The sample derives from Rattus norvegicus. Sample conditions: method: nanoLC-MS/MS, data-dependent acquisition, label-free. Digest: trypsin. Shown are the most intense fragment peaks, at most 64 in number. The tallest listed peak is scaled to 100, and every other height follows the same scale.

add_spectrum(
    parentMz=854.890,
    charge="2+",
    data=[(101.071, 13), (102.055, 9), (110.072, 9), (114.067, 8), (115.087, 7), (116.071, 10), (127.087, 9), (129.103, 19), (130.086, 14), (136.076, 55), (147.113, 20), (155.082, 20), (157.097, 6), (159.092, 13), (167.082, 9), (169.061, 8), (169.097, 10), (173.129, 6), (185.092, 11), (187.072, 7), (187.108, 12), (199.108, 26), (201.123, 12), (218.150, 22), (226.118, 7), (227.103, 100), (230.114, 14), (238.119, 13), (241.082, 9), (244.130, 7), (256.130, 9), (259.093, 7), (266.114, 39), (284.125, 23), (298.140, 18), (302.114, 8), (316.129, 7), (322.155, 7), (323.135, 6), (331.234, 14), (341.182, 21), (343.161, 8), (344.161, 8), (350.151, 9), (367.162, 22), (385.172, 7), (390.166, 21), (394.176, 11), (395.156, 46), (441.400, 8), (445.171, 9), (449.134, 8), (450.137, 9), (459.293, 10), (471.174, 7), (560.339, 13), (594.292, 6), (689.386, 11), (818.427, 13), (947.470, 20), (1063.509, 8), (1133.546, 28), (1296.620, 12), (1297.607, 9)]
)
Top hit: EGPEYWEEETQIAK, almost certain, 99%
Chemical formula: C76H109N17O28 | Theoretical neutral mass: 1707.7628 Da | Explained intensity: 71% | Measured neutral mass: 1707.765 Da | Order not fixed by the main ion series: E1-G2
Peak labels:
| m/z | ion |
|---|---|
| 101.07 | Imm-Q |
| 102.06 | a1+ |
| 127.09 | int(GP-CO) |
| 129.10 | y1-H2O+ |
| 130.09 | y1-NH3+ |
| 136.08 | Imm-Y |
| 147.11 | y1+ |
| 155.08 | int(GP) |
| 159.09 | Imm-W |
| 169.06 | b2-H2O+ |
| 187.07 | b2+ |
| 199.11 | int(PE-CO) |
| 201.12 | y2-NH3+ |
| 218.15 | y2+ |
| 227.10 | int(PE) |
| 230.11 | int(TQ) |
| 241.08 | int(EE-H2O) |
| 256.13 | a3+ |
| 259.09 | int(EE) |
| 266.11 | b3-H2O+ |
| 284.13 | b3+ |
| 316.13 | int(WE) |
| 322.16 | int(YW-CO) |
| 331.23 | y3+ |
| 350.15 | int(YW) |
| 390.17 | int(PEY) |
| 395.16 | b4-H2O+ |
| 445.17 | int(WEE) |
| 459.29 | y4+ |
| 560.34 | y5+ |
| 689.39 | y6+ |
| 818.43 | y7+ |
| 947.47 | y8+ |
| 1133.55 | y9+ |
| 1296.62 | y10+ |